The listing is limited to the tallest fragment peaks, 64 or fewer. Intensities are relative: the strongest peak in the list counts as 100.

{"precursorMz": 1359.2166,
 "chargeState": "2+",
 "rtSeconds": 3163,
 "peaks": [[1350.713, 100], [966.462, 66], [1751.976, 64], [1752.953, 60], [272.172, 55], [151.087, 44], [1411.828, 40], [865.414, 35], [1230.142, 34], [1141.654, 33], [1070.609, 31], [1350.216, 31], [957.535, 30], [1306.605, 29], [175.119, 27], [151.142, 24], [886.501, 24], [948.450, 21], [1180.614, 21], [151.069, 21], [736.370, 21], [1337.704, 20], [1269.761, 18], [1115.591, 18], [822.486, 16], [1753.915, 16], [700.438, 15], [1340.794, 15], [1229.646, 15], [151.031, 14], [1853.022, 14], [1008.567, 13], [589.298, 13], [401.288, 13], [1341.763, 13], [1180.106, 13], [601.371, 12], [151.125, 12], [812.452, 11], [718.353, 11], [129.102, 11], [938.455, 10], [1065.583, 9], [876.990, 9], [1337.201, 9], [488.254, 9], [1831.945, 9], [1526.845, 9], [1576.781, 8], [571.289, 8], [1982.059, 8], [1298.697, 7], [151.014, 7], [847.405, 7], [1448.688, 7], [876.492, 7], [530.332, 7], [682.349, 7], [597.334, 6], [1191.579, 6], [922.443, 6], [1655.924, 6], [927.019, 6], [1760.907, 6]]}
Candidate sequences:
1. MKVETFETPQDAAKALAGEVAELIR (confidence 0.99)
Modified residues: none
Calculated monoisotopic mass: 2716.4106 Da
Share of listed intensity explained: 69%
Cleavages seen: 20 of 24
Source protein: Glucosamine-6-phosphate deaminase (nagB, B2UN29)
Protein positions: 57-81
Species: Akkermansia muciniphila
Neutral mass: 2716.419 Da
Residues whose order the peaks leave open: M1-K2, P9-Q10, G18-E19
Peaks accounted for:
175.119,y1+
401.288,y3+
488.254,b4+
530.332,y4+
571.289,b5-H2O+
589.298,b5+
601.371,y5+
700.438,y6+
718.353,b6-H2O+
736.370,b6+
812.452,y7-NH3+
847.405,b7-H2O+
865.414,b7+
876.492,y17++
876.990,y17++ iso1
886.501,y8+
927.019,y18++
948.450,b8-H2O+
957.535,y9+
966.462,b8+
1070.609,y10+
1115.591,y21++
1141.654,y11+
1180.106,y22++
1180.614,y22++ iso1
1191.579,b10+
1229.646,y23++
1230.142,y23++ iso1
1269.761,y12+
1306.605,b11+
1340.794,y13+
1350.216,parent-H2O++
1350.713,parent-NH3++
1411.828,y14+
1448.688,b13+
1526.845,y15+
1576.781,b14+
1751.976,y17+
1760.907,b16+
1831.945,b17+
1853.022,y18+
1982.059,y19+

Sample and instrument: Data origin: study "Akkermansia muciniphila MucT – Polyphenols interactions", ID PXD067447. Origin (species): Akkermansia muciniphila ATCC BAA-835. Experimental condition: strain: MucT (ATCC BAA-835); material: cells; medium: basal medium; treatment: vehicle control; time: 21 h. Digested with trypsin. Fragmentation: HCD; instrument: Orbitrap Exploris 480.